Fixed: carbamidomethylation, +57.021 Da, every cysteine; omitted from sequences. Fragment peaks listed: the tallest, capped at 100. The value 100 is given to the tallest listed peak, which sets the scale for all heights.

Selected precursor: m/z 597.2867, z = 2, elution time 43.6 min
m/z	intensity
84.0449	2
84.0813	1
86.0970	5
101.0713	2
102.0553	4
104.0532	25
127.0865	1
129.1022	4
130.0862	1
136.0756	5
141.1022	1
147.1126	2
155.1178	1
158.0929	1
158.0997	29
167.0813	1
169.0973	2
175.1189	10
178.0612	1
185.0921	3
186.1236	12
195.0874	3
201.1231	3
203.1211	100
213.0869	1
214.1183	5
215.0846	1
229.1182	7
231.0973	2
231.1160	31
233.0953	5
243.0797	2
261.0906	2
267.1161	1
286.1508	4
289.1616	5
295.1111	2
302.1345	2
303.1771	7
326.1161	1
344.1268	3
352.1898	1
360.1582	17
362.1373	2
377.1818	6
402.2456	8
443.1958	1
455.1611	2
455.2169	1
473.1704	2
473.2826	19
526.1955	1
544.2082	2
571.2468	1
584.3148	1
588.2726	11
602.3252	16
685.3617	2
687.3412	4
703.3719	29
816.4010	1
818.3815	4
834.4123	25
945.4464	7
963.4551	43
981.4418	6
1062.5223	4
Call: MVEMTEAVQR
Estimated confidence: very strong, 99%
Modifications: none
Elemental formula: C48H84N14O17S2
Calculated monoisotopic mass: 1192.5580 Da
Precursor mass error: +0.7 ppm
Bonds covered: 9 of 9
Species: Dicentrarchus labrax
Labelled peaks: 203.1211 [a2], 963.4551 [y8], 231.1160 [b2], 703.3719 [y6], 834.4123 [y7], 104.0532 [immonium M], 473.2826 [y4], 360.1582 [b3], 602.3252 [y5], 175.1189 [y1], 402.2456 [y3], 303.1771 [y2], 229.1182 [int. VE], 945.4464 [y8-H2O], 233.0953 [int. MT], 286.1508 [y2-NH3], 1062.5223 [y9], 102.0553 [immonium E], 201.1231 [int. VE-CO], 344.1268 [int. EMT-H2O], 261.0906 [int. EM], 231.0973 [int. TE], 101.0713 [immonium Q], 84.0449 [immonium E-H2O], 302.1345 [int. TEA], 243.0797 [int. EM-H2O], 685.3617 [y6-H2O], 362.1373 [int. EMT], 584.3148 [y5-H2O], 816.4010 [y7-H2O], 215.0846 [int. MT-H2O], 158.0929 [y1-NH3], 213.0869 [int. TE-H2O], 352.1898 [y6++]

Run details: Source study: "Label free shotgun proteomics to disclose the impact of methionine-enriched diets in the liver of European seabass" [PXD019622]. The biological source of the sample is Dicentrarchus labrax. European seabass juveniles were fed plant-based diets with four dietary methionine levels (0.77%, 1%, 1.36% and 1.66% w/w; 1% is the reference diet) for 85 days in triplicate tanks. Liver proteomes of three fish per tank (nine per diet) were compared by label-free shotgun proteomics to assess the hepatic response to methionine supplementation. Proteolysis: trypsin. Instrument used: Q Exactive.